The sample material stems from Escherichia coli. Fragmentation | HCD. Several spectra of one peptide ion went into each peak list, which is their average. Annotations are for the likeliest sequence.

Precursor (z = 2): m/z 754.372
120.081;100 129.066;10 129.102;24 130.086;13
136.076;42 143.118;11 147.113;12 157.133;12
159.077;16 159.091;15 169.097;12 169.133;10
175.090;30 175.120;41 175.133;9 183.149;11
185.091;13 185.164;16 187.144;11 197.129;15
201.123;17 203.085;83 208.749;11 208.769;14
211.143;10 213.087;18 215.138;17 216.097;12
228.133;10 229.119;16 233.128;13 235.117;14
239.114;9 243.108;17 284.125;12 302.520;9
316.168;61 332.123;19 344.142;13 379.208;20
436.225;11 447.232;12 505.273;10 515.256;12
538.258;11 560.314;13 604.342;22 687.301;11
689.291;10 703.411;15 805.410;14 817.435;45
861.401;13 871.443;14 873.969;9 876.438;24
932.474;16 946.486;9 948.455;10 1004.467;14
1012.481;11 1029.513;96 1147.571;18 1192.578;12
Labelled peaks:
175.12 y1
447.23 y4
560.31 y5
817.44 y7
932.47 y8
1029.51 y9
515.26 y9^2+
1192.58 y10
203.09 b2
316.17 b3
1012.48 y9-NH3
175.09 a2
284.13 int(PDA)
136.08 Imm-Y
159.09 Imm-W
First choice: MALYPDAWLSGQR - 99%
PTMs: none
Theoretical neutral mass: 1506.7289 Da
Explained intensity: 40%
Protein: Uncharacterized protein YbgA (ybgA, P24252)
Residues: 140-152
Residues whose order the peaks leave open: M1-A2, A7-W8, S10-Q12